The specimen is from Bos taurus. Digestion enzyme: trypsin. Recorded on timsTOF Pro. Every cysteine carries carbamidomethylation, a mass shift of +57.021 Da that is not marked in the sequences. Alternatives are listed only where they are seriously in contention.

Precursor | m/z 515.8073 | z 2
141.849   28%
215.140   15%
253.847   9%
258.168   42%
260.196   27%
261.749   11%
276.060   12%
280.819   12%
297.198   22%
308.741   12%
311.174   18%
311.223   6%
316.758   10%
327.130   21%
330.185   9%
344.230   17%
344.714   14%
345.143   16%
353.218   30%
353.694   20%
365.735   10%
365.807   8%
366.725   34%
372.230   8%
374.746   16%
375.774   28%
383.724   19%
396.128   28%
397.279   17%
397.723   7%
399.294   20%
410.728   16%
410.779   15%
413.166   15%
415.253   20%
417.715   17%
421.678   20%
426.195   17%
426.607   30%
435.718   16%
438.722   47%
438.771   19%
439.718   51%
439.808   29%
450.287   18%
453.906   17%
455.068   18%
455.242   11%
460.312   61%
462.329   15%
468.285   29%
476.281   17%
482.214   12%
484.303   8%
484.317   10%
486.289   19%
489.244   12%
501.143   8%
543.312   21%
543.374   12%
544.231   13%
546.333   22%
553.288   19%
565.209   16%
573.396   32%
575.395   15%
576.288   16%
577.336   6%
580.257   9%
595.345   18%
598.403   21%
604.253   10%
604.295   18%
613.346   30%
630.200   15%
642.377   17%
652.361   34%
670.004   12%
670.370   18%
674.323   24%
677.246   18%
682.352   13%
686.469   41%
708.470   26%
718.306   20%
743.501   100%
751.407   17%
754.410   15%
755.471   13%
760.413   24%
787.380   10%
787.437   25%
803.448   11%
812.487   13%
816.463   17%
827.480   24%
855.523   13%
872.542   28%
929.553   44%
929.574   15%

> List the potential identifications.
TGEGILSLLK
Confidence in the match: firm
Alternative assignments: none close

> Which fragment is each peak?
743.501 (y7), 460.312 (y4), 573.396 (y5), 872.542 (y8), 260.196 (y2), 327.130 (b4-H2O), 345.143 (b4), 929.574 (y9), 855.523 (y8-NH3)

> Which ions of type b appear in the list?
b4.

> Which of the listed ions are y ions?
y2, y4, y5, y7, y8 and y9.

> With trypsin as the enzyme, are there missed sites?
Count: 0.